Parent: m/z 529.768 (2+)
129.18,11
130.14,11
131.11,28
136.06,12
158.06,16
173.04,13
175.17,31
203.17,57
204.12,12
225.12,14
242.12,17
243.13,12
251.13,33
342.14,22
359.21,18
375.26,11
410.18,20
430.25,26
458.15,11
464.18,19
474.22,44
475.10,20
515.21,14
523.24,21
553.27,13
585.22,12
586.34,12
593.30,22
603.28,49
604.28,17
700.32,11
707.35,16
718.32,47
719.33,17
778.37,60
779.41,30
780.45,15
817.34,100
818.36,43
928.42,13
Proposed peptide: IQVDEPAMR (prob. 0.99)
Mods: none
Chemical formula: C44H75N13O15S
Theoretical neutral mass: 1057.5226 Da
Backbone bonds with an ion: 5 of 8
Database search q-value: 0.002
Specificity: one end was not made by the enzyme
Order not shown by the fragments: I1-Q2, P6-M8
Fragment assignments:
  158.06 y1-NH3
  175.17 y1
  225.12 b2-NH3
  242.12 b2
  359.21 y3-H2O
  474.22 y4
  585.22 b5 or y5-H2O
  603.28 y5
  604.28 y5 M+1
  700.32 y6-H2O
  718.32 y6
  719.33 y6 M+1
  817.34 y7
  818.36 y7 M+1
  928.42 y8-NH3

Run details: Organism: Trichodesmium erythraeum IMS101. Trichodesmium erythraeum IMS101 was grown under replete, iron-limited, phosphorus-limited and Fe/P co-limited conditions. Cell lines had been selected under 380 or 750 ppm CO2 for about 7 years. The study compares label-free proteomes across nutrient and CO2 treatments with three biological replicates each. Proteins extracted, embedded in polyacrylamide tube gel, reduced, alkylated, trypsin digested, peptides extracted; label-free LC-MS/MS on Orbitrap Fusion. Experimental condition: strain: IMS101. Digest: trypsin. The instrument used was Orbitrap Fusion. The fragment scans are low resolution (about ±0.5 m/z).